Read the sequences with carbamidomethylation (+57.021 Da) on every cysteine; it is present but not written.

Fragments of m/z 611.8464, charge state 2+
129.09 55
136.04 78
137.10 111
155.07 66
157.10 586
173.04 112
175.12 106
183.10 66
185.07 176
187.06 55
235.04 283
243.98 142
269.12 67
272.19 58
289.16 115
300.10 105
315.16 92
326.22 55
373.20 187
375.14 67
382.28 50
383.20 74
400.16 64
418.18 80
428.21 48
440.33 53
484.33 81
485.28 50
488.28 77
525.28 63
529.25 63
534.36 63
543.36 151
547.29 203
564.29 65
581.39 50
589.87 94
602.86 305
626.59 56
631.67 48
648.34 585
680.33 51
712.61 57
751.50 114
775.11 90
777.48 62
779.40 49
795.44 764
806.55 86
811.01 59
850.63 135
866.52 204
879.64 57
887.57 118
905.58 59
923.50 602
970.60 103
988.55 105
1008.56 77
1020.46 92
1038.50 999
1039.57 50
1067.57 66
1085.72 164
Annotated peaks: 137.10 y1-H2O | 155.07 y1 | 187.06 a2 | 269.12 y2 | 326.22 b3-H2O | 382.28 y3 | 440.33 y8^2 | 525.28 b5-H2O | 543.36 b5 | 564.29 y5-NH3 | 581.39 y5 | 602.86 p-H2O^2 | 680.33 y6 | 751.50 y7 | 879.64 y8 | 1008.56 y9
First choice: LTEQAVQAINK[+8.0142], probability 0.90
Elemental formula: C46[13C]6H91N13[15N]2O18
Calculated mass: 1221.6809 Da
Share of listed intensity explained: 15%
Cleavages seen: 8 of 10
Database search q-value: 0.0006
Protein: Serine/threonine-protein phosphatase CPPED1 (CPPED1, Q9BRF8)
Taxon: Homo sapiens
Measured neutral mass: 1221.678 Da
Residues whose order the peaks leave open: L1-T2, Q7-A8

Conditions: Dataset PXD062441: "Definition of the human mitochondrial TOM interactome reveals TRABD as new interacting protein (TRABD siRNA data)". The specimen is from Homo sapiens. Conditions of this sample: strain: HEK293 Flp-In T-REx; material: whole cell lysate; medium: SILAC DMEM high glucose with 10% dialyzed FBS; time: 72 h after siRNA transfection; silac mix: TRABD siRNA versus non-targeting siRNA. Proteins were cut into peptides with trypsin. The spectra come from Orbitrap Ascend, and fragmentation was by HCD. Expect fragment mass errors of up to 0.5 m/z.